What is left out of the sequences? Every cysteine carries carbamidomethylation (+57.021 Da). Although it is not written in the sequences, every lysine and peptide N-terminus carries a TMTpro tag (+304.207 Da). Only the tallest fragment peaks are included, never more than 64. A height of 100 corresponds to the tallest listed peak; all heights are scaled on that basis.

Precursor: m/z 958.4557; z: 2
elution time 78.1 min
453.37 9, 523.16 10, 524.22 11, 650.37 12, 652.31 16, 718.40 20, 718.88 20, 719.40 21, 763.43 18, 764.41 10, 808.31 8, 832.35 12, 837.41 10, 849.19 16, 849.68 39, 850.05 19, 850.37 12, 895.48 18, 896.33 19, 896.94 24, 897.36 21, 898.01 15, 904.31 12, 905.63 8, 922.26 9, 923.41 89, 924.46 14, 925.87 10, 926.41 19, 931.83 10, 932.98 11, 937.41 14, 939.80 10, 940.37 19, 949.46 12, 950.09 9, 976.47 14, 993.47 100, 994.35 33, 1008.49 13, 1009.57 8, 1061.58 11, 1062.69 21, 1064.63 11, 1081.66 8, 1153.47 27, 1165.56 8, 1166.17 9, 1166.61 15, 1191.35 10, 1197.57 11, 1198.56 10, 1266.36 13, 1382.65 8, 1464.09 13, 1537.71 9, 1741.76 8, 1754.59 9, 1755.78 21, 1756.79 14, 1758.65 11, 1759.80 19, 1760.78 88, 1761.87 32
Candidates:
1) GCQLCPPFGSEGFR	very high
Mods: only the fixed ones
Elemental formula: C77[13C]7H127N21[15N]2O24S2
Precursor mass error: -3.8 ppm
Share of listed intensity explained: 34%
Protein match: Latent-transforming growth factor beta-binding protein 4 (LTBP4, F7H9U3)
Residues: 443-456
Assignments: 650.37 = b3, 652.31 = y6, 763.43 = b4, 764.41 = b4 isotope, 895.48 = a5, 896.33 = y8, 923.41 = b5, 924.46 = b5 isotope, 949.46 = precursor-18^2+, 976.47 = y9-17, 993.47 = y9, 994.35 = y9 isotope, 1153.47 = y10, 1537.71 = b11, 1741.76 = b13

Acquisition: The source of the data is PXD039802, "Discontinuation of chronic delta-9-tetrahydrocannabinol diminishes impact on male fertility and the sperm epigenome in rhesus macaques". Biological source: Macaca mulatta. Conditions of this sample: run type: fraction series; material: seminal fluid; mixed conditions: pre-THC, moderate THC, heavy THC and post-discontinuation samples plus pooled reference. Proteins were cut into peptides with trypsin. Source instrument: Orbitrap Fusion. Fragment masses are of low resolution, good to about 0.5 m/z.